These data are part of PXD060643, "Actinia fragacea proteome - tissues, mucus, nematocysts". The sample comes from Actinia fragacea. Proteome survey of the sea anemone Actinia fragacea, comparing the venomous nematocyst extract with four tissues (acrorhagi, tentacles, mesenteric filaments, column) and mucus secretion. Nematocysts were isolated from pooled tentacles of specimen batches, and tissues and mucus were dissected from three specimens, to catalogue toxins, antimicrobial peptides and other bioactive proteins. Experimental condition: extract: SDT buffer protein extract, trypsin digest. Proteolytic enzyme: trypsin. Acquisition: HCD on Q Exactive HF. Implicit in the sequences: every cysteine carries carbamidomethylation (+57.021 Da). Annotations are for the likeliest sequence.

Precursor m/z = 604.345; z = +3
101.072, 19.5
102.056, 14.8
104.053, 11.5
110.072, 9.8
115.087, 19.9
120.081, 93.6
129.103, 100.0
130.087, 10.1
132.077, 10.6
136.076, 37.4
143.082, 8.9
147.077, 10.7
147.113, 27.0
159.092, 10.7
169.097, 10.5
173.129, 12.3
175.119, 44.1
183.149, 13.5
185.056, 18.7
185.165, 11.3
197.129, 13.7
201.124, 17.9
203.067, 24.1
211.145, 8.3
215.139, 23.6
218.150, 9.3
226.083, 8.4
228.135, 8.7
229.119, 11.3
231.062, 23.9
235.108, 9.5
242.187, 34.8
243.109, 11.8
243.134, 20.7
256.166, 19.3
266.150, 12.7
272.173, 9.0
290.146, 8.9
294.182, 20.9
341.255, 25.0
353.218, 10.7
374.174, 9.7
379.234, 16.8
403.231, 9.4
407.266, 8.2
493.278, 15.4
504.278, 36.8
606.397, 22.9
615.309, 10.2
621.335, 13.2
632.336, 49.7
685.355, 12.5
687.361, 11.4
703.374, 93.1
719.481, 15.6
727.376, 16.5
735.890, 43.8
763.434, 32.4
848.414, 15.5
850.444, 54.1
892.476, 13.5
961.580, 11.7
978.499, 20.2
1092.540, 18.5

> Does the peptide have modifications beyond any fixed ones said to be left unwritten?
The answer is no.

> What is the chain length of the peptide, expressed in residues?
Residues: 16.

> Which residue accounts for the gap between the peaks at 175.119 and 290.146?
Peak-to-peak difference 115.027; matches aspartate (D), residue mass 115.027.

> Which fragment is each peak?
175.119 -> y1; 290.146 -> y2; 403.231 -> y3; 504.278 -> y4; 632.336 -> y5; 703.374 -> y6; 850.444 -> y7; 978.499 -> y8; 1092.540 -> y9; 687.361 -> y12^2; 735.890 -> y13^2; 242.187 -> b2; 341.255 -> b3; 606.397 -> b6; 719.481 -> b7; 961.580 -> b9; 615.309 -> y5-17; 727.376 -> y13-17^2; 211.145 -> b4-17^2; 169.097 -> internal-PA; 197.129 -> internal-VP; 201.124 -> internal-LD-28; 215.139 -> internal-TL; 228.135 -> internal-IN; 229.119 -> internal-LD; 243.109 -> internal-NQ; 266.150 -> internal-PPA; 294.182 -> internal-VPP; 379.234 -> internal-PPAI; 493.278 -> internal-PPAIN; 621.335 -> internal-PPAINQ; 101.072 -> immonium Q; 120.081 -> immonium F

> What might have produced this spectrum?
#1 LKVPPAINQFAQTLDR - near certain

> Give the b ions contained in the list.
b2, b3, b6, b7 and b9.

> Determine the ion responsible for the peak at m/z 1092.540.
m/z 1092.540 is due to y9, that is, the last 9 residues (NQFAQTLDR), charge 1+.

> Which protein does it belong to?
60S ribosomal protein L7a (LOC116298215, A0A6P8I3M9, Actinia tenebrosa), residues 74 to 89.